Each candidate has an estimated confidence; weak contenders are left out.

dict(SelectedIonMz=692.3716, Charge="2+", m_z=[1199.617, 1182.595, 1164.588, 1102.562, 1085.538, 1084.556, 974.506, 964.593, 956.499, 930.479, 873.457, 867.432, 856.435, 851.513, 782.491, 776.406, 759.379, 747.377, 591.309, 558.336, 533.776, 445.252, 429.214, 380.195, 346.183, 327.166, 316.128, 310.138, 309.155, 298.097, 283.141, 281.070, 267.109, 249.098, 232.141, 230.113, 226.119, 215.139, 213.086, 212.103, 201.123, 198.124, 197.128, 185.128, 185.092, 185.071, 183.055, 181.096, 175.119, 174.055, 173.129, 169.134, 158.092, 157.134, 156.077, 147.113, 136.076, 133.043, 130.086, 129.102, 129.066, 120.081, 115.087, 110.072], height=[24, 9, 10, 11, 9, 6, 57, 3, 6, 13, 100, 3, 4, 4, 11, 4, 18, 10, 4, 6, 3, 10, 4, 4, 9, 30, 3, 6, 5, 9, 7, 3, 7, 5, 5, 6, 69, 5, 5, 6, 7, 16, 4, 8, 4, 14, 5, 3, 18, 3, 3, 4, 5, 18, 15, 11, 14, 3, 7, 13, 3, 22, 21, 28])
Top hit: ALPQTPW[+31.9898]LVNGR - 0.90
PTMs: dioxidation on W7
Formula: C62H98N18O18
Precursor error: -1.4 ppm
Explained intensity: 62%
Precursor neutral mass: 1382.729 Da
Order not shown by the fragments: A1-L2
Annotated peaks:
y(7)	873.457
internal-PQ	226.119
y(8)	974.506
internal-PQT	327.166
y(10)	1199.617
y(1)	175.119
y(6)-NH3	759.379
a(2)	157.134
internal-PQ-CO	198.124
y(9)	1102.562
y(4)	445.252
y(10)-NH3	1182.595
y(9)-NH3	1085.538
y(3)	346.183
b(2)	185.128
y(5)	558.336
y(9)-H2O	1084.556
internal-QT	230.113
y(8)-H2O	956.499
internal-QT-H2O	212.103
internal-PQT-H2O	309.155
y(2)	232.141
y(1)-NH3	158.092
b(6)-NH3	591.309
y(6)-NH3++	380.195
y(6)	776.406
internal-PW[+31.9898]L	429.214
y(7)-NH3	856.435
internal-PW[+31.9898]	316.128

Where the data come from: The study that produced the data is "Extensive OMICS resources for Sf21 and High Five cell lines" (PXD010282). Species in the dataset: Spodoptera frugiperda and Trichoplusia ni. Sample details: strain: Sf21; material: cells; extract: tryptic peptides, high pH reversed-phase prefractionated; method: MaxQuant Andromeda peak list, HCD FTMS. The protein sample was treated with trypsin for digestion. Fragment m/z values are singly charged equivalents where a charge could be assigned, and as recorded otherwise.